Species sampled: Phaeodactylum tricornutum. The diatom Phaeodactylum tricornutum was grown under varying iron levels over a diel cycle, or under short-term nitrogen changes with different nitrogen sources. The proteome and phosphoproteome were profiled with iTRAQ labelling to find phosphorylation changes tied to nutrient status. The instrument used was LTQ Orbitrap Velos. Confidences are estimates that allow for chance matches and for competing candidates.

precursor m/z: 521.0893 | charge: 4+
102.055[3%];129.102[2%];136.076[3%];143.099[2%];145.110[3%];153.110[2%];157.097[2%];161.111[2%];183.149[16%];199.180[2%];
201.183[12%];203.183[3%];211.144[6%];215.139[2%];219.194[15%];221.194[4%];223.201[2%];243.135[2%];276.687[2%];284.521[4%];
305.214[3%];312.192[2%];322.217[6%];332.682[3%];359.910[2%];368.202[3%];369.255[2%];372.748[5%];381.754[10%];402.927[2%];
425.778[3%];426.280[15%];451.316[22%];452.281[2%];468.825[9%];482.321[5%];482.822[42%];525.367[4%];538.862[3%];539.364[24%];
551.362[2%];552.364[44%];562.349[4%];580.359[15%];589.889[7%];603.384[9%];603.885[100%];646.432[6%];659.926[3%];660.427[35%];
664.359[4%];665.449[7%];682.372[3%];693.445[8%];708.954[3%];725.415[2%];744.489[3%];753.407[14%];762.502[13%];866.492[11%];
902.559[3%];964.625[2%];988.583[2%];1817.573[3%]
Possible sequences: {"[iTRAQ8plex]-K[iTRAQ8plex]NLIELPITK[iTRAQ8plex]": "secure"}
PTMs: an iTRAQ 8-plex tag on the N-terminus, an iTRAQ 8-plex tag on K1 and an iTRAQ 8-plex tag on K10
Precursor error: -5.1 ppm
Share of listed intensity explained: 65%
Bond coverage: 9 of 9
Neutral mass: 2080.328 Da
Order taken from the database: none
Explained peaks:
- y1, 451.316
- y2, 552.364
- y2 2+, 276.687
- y3, 665.449
- y4, 762.502
- y4 2+, 381.754
- b1 2+, 369.255
- b2 2+, 426.280
- b3 2+, 482.822
- b4 2+, 539.364
- b5 2+, 603.885
- b6 2+, 660.427
- b7 2+, 708.954
- y4-H2O, 744.489
- y4-H2O 2+, 372.748
- int LP-CO, 183.149
- int LP, 211.144
- int IT, 215.139
- int IE, 243.135
- int PIT, 312.192
- immonium E, 102.055
- whole tag, 305.214